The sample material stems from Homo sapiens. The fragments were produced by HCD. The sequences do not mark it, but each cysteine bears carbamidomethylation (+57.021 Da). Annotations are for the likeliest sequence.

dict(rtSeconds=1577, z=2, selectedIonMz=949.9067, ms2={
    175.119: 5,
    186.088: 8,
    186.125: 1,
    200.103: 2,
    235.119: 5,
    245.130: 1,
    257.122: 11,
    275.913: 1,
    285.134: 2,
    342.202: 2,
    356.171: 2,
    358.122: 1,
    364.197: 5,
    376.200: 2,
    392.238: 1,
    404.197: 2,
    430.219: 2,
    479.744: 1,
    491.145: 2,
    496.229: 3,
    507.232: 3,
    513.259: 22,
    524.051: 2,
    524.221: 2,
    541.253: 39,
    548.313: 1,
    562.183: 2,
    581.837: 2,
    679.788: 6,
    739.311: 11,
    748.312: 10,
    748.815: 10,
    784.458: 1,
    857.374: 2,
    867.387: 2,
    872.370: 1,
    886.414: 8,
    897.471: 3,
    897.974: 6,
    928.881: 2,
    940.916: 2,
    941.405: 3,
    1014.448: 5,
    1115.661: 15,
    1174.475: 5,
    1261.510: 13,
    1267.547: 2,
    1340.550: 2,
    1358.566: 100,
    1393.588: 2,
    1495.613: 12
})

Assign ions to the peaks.
y1 at 175.119; b2 at 186.088; QA internal at 200.103; HP internal at 235.119; b3 at 257.122; FH internal at 285.134; AFH internal at 356.171; a4 at 376.200; b4 at 404.197; y4 at 507.232; a5 at 513.259; b5-NH3 at 524.221; b5 at 541.253; y11²⁺ at 679.788; y12-H2O²⁺ at 739.311; y12²⁺ at 748.312; y12²⁺ 13C at 748.815; y14²⁺ at 857.374; y7 at 867.387; p-H2O²⁺ at 940.916; p-NH3²⁺ at 941.405; y8 at 1014.448; y9 at 1174.475; y10 at 1261.510; y11-H2O at 1340.550; y11 at 1358.566; y12 at 1495.613

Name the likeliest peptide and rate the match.
GQAFHPSCFTCVTCAR (0.99)

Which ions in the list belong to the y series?
y1, y4, y7, y8, y9, y10, y11, y12 and y14.

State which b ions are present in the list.
b2, b3, b4 and b5.

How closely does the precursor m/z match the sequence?
Taking 949.9084 as the calculated m/z, the error equals -1.8 ppm.